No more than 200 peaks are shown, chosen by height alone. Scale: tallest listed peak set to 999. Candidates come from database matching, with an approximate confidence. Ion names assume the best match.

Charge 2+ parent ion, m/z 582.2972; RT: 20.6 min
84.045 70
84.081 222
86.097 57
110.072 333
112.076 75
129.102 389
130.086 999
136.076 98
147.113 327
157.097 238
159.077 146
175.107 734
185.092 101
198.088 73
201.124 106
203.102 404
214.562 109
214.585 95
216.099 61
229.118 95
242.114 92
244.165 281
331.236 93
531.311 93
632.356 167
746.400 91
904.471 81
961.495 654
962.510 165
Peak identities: [(147.113, "y1"), (331.236, "y3"), (531.311, "y5"), (632.356, "y6"), (746.400, "y7"), (904.471, "y9"), (961.495, "y10"), (203.102, "b2"), (129.102, "y1-H2O"), (130.086, "y1-NH3"), (185.092, "b2-H2O"), (242.114, "b3-H2O"), (175.107, "a2"), (159.077, "int(TG)"), (198.088, "int(TN-H2O)"), (216.099, "int(TN)"), (84.045, "immonium E-H2O"), (84.081, "immonium K-NH3"), (86.097, "immonium L/I")]
Sequence: TTGGTNTAEAIK (0.99)
Modifications: none; Formula: C47H82N14O20; Precursor error: -2.7 ppm; Bonds covered: 7 of 11; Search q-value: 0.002; From protein: Uncharacterized protein (DPMN_176532, A0A9D4E9N2); Position in protein: 579-590; Organism: Dreissena polymorpha; Termini: one end was not made by the enzyme

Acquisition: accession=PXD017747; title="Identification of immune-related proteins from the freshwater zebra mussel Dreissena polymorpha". In terms of species, the sample is from Dreissena polymorpha. Peptides were produced with trypsin as the protease. Acquired on Q Exactive HF.